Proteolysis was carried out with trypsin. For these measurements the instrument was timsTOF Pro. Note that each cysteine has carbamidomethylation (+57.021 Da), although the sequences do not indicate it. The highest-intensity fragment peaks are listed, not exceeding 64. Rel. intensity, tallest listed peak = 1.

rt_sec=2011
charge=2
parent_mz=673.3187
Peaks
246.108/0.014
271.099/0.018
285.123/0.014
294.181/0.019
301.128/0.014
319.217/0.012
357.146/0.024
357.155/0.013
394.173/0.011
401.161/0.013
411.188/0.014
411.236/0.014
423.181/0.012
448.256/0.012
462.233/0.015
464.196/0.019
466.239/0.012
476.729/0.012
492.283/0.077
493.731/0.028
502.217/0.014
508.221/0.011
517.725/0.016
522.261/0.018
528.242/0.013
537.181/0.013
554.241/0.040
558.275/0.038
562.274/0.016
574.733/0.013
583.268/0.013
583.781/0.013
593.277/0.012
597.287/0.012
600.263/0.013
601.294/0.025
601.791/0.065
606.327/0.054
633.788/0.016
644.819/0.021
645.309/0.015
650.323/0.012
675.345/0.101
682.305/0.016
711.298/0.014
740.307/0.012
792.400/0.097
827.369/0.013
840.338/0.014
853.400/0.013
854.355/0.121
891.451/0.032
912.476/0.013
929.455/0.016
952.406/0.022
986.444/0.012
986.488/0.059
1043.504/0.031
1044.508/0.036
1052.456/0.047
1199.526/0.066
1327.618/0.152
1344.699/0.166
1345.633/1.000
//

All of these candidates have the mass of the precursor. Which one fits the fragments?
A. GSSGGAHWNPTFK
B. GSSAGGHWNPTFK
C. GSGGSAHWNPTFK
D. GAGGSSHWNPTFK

Option B, GSSAGGHWNPTFK. Totals of matched b and y ions: 13 for A, 16 for B, 13 for C and 12 for D.

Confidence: 99%
Fragment matches: 246.108: int(SSA), 285.123: b4-H2O, 294.181: y2, 492.283: y4, 517.725: b11-H2O++, 522.261: y9++, 554.241: b7, 600.263: b12++, 601.294: y11++, 606.327: y5, 644.819: y12++, 740.307: b8, 792.400: y6, 854.355: b9, 929.455: y7, 986.488: y8, 1043.504: y9, 1044.508: y9 isotope, 1052.456: b11, 1199.526: b12, 1345.633: precursor